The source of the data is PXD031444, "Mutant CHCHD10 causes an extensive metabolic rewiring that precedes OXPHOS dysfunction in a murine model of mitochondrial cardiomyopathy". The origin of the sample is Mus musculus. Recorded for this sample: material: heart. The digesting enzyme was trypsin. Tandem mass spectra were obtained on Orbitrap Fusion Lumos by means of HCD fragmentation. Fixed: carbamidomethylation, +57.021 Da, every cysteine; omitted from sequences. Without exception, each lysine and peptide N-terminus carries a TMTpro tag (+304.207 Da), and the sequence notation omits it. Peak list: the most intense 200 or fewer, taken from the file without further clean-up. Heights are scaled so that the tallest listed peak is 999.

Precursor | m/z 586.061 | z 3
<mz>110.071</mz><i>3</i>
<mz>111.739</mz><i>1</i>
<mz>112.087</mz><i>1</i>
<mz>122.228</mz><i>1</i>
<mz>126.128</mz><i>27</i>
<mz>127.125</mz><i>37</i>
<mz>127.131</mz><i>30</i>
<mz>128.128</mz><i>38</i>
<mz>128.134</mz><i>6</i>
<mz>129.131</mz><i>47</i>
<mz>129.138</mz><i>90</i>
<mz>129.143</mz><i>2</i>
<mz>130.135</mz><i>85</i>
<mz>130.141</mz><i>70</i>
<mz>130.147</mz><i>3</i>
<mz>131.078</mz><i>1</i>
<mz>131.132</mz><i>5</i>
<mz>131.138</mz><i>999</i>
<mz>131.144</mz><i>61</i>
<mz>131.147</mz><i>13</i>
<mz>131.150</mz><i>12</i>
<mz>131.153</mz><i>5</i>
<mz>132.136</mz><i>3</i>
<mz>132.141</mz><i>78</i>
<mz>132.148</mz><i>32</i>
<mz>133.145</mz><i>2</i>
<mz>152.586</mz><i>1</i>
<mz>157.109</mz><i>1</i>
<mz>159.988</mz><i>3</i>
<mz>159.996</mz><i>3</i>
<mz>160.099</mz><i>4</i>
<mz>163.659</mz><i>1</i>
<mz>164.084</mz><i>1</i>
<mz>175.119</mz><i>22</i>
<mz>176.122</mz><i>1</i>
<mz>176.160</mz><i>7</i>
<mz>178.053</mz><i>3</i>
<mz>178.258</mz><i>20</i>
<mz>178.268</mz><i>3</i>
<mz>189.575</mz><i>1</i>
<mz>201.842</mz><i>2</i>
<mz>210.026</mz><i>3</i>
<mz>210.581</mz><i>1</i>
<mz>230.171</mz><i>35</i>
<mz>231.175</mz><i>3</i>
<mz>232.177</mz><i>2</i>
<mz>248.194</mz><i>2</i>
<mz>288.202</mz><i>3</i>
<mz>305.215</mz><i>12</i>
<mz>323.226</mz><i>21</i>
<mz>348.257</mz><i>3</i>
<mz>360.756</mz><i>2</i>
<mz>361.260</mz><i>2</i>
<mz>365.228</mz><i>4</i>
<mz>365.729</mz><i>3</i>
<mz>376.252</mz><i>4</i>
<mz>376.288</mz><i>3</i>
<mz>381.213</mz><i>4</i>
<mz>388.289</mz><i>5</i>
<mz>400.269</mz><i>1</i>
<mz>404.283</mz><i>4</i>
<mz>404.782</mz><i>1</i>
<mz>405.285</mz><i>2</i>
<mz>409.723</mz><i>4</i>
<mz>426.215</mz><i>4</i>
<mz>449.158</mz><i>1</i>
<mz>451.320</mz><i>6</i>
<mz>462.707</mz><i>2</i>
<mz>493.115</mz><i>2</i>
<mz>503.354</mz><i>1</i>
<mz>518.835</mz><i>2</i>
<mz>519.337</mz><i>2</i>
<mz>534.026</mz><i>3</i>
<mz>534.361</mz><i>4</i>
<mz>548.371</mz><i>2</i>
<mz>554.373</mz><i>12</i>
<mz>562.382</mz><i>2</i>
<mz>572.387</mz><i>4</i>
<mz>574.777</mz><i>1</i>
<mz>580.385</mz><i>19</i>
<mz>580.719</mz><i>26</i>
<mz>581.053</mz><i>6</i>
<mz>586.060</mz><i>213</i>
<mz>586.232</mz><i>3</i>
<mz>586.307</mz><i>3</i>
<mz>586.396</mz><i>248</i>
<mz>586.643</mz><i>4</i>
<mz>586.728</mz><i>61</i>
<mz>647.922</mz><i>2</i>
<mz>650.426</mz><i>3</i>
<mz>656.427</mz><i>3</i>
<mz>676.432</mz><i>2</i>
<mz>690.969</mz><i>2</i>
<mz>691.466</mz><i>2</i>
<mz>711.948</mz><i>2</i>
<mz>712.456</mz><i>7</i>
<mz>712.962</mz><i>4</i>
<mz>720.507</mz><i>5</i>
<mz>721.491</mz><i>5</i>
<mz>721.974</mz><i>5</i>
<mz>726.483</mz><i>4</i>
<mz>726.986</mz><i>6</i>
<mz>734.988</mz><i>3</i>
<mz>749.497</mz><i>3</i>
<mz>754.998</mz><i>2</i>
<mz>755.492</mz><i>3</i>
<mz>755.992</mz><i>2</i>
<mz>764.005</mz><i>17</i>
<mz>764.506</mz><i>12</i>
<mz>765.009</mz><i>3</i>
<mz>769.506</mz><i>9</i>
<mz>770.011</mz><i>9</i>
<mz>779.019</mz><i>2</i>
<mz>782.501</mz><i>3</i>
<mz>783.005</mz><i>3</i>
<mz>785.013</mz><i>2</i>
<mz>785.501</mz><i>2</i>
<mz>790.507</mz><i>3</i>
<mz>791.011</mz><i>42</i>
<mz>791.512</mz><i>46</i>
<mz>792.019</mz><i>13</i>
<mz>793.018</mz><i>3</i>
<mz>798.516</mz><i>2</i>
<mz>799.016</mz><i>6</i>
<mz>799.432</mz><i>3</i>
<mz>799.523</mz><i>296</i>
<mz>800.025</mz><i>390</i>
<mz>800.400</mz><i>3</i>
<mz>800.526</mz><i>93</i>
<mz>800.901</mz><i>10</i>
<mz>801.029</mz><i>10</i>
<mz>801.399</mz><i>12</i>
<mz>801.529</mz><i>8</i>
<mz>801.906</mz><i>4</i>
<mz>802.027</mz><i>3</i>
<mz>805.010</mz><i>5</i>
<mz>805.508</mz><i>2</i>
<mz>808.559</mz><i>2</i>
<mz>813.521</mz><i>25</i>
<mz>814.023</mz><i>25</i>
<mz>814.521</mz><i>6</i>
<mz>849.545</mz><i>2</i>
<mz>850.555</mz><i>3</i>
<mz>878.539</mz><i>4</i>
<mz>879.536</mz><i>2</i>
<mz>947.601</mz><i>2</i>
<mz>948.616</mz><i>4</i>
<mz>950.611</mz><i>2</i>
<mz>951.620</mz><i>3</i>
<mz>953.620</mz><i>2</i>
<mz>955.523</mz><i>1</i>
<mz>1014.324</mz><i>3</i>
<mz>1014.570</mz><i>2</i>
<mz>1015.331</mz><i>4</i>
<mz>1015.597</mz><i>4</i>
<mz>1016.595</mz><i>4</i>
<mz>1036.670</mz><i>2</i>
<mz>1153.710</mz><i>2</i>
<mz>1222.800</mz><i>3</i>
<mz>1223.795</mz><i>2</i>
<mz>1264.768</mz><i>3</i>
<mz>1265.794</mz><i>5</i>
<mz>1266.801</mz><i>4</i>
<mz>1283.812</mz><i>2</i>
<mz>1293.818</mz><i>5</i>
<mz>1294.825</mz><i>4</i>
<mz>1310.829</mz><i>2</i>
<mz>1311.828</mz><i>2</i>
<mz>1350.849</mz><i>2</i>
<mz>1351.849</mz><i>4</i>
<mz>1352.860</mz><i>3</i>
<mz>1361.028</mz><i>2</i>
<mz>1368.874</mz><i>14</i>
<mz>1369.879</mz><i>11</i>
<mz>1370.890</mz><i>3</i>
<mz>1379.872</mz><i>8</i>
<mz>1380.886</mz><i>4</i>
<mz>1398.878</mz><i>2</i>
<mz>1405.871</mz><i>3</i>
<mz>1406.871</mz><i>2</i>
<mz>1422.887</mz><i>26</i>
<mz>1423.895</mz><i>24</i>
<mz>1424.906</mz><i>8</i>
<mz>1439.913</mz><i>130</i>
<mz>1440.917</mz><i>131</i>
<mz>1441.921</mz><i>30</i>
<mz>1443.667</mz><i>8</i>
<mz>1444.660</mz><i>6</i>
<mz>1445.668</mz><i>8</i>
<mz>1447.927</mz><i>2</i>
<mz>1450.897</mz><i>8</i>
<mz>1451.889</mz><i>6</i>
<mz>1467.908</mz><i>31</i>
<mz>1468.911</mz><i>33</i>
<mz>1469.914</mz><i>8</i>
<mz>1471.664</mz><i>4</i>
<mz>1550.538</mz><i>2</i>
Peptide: AKVEKLR [0.90]
Modified residues: only the fixed ones | Chemical formula: C61[13C]21H145N15[15N]6O19 | Theoretical neutral mass: 1755.1552 Da | Explained intensity: 56% | Backbone bonds with an ion: 6 of 6
Ion assignments: 175.12 = y1+ +R | 288.20 = y2+ +L | 720.51 = y3+ +K | 360.76 = y3++ | 849.55 = y4+ +E | 948.62 = y5+ +V | 690.97 = y6++ +K | 376.25 = b1+ +A | 808.56 = b2+ +K | 1036.67 = b4+ +VE | 518.84 = b4++ | 734.99 = b5++ +K | 157.11 = y1-H2O+ | 791.51 = b2-NH3+ | 726.48 = b5-NH3++ | 348.26 = a1+ | 580.39 = precursor-NH3+++ | 586.06 = precursor+++ | 112.09 = R-NH3 immonium | 305.22 = cleaved tag | 126.13 = reporter ion | 127.13 = reporter ion | 127.13 = reporter ion | 128.13 = reporter ion | 128.13 = reporter ion | 129.13 = reporter ion | 129.14 = reporter ion | 129.14 = reporter ion | 130.14 = reporter ion | 130.14 = reporter ion | 130.15 = reporter ion | 131.13 = reporter ion | 131.14 = reporter ion | 131.14 = reporter ion | 131.15 = reporter ion | 131.15 = reporter ion | 132.14 = reporter ion | 132.14 = reporter ion | 132.15 = reporter ion | 133.15 = reporter ion | 176.12 = y1+ isotope | 519.34 = b4++ isotope | 580.72 = precursor-NH3+++ isotope | 581.05 = precursor-NH3+++ 2nd isotope | 586.40 = precursor+++ isotope | 586.73 = precursor+++ 2nd isotope | 691.47 = y6++ isotope | 726.99 = b5-NH3++ isotope